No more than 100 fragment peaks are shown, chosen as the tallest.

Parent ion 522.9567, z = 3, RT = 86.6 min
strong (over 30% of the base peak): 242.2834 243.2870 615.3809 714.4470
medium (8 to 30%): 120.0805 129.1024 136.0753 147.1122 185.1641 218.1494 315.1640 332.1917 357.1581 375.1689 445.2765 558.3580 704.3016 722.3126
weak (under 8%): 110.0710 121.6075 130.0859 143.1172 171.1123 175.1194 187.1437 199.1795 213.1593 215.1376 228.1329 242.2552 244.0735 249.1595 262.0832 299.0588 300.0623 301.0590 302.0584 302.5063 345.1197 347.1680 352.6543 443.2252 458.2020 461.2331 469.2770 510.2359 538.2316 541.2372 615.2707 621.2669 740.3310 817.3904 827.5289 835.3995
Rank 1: C[Carbamidomethyl]TIYTTLVGLLNAK
How sure: near certain
Precursor mass error: -0.3 ppm | Share of listed intensity explained: 52% | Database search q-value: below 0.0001 | Protein: Nuclear cap-binding protein subunit 1 (100113558, A0A7M7H6K6) | Taxon: Nasonia vitripennis | Neutral mass: 1565.848 Da
Annotation: {"y1": 147.1122, "y2": 218.1494, "y3": 332.1917, "y4": 445.2765, "y5": 558.3580, "y6": 615.3809, "y7": 714.4470, "y8": 827.5289, "b2": 262.0832, "b3": 375.1689, "b4": 538.2316, "b6": 740.3310, "y1-H2O": 129.1024, "y1-NH3": 130.0859, "y3-NH3": 315.1640, "b2-H2O": 244.0735, "b3-H2O": 357.1581, "b5-H2O": 621.2669, "b6-H2O": 722.3126, "b7-H2O": 835.3995, "a4": 510.2359, "internal-GL-CO": 143.1172, "internal-GL": 171.1123, "internal-LV-CO": 185.1641, "internal-TI-CO": 187.1437, "internal-LV": 213.1593, "internal-TI": 215.1376, "internal-LN": 228.1329, "immonium Y": 136.0753}

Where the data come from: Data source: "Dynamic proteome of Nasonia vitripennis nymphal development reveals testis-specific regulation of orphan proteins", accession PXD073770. Sample from Nasonia vitripennis. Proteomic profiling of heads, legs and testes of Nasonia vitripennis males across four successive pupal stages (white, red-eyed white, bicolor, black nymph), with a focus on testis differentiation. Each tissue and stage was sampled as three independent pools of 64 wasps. Tissues crushed in liquid nitrogen, lysed in PBS with 0.1% SDS and protease inhibitors; 15 µg short-run SDS-PAGE, single band in-gel reduced, alkylated, trypsin-digested; label-free nanoLC-MS/MS on Q Exactive HF. Protease: trypsin. Measured on Q Exactive HF.